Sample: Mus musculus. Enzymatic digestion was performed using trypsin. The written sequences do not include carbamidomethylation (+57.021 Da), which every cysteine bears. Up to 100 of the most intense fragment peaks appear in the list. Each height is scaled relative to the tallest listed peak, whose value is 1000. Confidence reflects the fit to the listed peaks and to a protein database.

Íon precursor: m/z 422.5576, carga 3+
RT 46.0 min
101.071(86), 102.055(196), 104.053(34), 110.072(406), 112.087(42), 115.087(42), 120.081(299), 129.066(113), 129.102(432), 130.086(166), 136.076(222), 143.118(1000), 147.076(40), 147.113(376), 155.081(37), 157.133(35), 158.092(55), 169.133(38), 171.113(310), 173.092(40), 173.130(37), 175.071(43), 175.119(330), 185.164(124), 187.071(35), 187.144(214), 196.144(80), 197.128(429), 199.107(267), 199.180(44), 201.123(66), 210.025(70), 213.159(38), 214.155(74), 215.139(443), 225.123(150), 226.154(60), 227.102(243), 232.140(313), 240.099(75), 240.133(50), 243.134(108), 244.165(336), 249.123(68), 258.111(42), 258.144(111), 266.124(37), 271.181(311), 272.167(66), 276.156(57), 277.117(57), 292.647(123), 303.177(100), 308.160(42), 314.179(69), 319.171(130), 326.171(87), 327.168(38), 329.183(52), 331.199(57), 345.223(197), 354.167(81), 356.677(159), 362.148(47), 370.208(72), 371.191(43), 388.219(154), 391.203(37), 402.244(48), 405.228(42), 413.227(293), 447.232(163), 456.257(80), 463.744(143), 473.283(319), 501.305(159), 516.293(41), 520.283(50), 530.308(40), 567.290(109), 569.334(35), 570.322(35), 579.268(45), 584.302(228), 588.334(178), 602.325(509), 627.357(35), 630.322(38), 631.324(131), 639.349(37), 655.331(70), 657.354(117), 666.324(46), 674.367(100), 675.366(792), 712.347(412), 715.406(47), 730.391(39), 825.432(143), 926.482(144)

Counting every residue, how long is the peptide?
It has 12 residues.

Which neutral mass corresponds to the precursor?
1264.651 Da, where the mass equals 3 times (m/z − 1.00728).

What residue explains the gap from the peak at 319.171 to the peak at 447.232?
A difference of 128.061 is observed; it matches glutamine (Q), residue mass 128.059.

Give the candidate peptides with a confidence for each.
PEITIGAHQGSR, very strong

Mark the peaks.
{"immonium Q": 101.071, "immonium E": 102.055, "immonium H": 110.072, "immonium R-NH3": 112.087, "y1-NH3+": 158.092, "y1+": 175.119, "a2+": 199.107, "b2+": 227.102, "int. GAH": 266.124, "y5++": 292.647, "y3+": 319.171, "y7++": 356.677, "y4+": 447.232, "y9++": 463.744, "y10++": 520.283, "y6+": 655.331, "y7+": 712.347, "y8+": 825.432, "y9+": 926.482}

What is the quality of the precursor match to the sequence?
Calculated m/z 422.5581 implies an error of -1.1 ppm.

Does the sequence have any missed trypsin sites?
No, none.

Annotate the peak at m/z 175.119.
m/z 175.119: y1+, the last residue (R), charge 1+.